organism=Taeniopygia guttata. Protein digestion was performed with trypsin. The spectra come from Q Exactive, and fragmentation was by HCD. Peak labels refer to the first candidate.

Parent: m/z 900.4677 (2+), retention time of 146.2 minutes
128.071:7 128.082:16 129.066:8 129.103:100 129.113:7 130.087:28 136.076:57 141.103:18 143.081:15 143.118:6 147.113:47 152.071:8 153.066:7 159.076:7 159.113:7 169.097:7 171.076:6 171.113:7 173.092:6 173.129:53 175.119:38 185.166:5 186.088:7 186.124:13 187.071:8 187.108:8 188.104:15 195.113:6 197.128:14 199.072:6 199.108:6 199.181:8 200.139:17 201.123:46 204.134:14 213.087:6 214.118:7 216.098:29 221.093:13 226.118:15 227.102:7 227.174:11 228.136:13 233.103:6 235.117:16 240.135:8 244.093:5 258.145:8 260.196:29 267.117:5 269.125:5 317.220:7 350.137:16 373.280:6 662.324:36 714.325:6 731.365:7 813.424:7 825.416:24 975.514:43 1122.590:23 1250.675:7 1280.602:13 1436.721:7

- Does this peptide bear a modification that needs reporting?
  No.

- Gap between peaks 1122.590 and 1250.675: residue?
  The observed gap, 128.085, agrees with the residue mass of lysine (K), 128.095.

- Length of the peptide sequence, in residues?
  It contains 15 residues.

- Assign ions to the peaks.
  y1	147.11
y2	260.20
y3	373.28
y8	975.51
y9	1122.59
y10	1250.68
y12	1436.72
b2	201.12
b7	825.42
b12(2+)	714.33
y1-18	129.10
y1-17	130.09
a2	173.13
int. YGE	350.14
imm(Y)	136.08

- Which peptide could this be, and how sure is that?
  SIYGEKFPDENFILK
Assignment confidence: almost certain

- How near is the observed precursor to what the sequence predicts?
  Error +3.7 ppm vs. calculated m/z 900.4644.